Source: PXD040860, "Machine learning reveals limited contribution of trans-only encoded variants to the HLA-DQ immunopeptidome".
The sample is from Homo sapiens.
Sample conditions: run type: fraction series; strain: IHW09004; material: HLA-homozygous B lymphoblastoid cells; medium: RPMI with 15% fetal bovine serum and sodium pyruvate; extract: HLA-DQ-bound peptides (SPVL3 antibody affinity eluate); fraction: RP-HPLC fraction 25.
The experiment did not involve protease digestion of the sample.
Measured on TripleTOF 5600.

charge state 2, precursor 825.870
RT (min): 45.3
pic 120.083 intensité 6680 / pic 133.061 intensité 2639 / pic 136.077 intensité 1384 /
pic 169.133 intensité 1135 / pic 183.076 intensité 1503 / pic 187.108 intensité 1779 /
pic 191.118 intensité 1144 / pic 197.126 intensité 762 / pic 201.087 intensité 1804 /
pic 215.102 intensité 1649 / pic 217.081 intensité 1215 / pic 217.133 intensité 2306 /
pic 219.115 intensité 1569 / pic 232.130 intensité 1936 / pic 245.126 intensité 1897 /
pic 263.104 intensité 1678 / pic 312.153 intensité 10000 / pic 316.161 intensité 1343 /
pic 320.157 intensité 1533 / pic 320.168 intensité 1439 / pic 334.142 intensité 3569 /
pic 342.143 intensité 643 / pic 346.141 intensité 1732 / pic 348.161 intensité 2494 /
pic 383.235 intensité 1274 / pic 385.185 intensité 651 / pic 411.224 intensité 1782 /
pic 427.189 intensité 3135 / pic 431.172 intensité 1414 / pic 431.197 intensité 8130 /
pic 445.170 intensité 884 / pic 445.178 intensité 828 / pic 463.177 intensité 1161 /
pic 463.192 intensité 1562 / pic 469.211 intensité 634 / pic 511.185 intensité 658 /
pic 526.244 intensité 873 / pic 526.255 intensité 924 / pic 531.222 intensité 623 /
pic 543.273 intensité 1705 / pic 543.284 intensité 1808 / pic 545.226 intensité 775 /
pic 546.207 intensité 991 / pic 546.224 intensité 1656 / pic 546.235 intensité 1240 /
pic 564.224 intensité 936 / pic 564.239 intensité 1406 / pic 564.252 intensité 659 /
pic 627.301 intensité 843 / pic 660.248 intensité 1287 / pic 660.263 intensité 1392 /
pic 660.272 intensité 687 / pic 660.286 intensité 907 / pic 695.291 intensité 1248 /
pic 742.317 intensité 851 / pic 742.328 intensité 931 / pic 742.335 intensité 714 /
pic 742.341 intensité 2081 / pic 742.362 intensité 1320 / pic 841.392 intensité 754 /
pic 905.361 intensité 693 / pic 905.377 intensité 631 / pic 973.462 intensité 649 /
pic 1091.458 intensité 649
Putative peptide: [Acetyl]-SAFDTNPFADPVDVN, 99%
Theoretical neutral mass: 1649.7209 Da | Matched intensity: 56% | Bonds covered: 8 of 14 | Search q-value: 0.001 | Protein match: Secretory carrier-associated membrane protein 2 (SCAMP2, O15127) | Species: Homo sapiens | Order not shown by the fragments: S1-A2, P7-D10, P11-D13
Peak labels: 120.083 -> Imm-F, 133.061 -> y1, 183.076 -> b2-H2O, 201.087 -> b2, 215.102 -> y2-NH3, 232.130 -> y2, 312.153 -> internal DPV, 316.161 -> internal PFA, 320.157 -> a3, 334.142 -> internal AFD, 348.161 -> b3, 411.224 -> internal PVDV, 427.189 -> internal DPVD, 431.197 -> internal PFAD, 445.170 -> b4-H2O, 463.177 -> b4, 526.255 -> y5-NH3, 543.273 -> y5, 546.224 -> b5-H2O, 564.224 -> b5, 660.263 -> b6-H2O, 905.361 -> b8-NH3, 973.462 -> y9, 1091.458 -> b10-NH3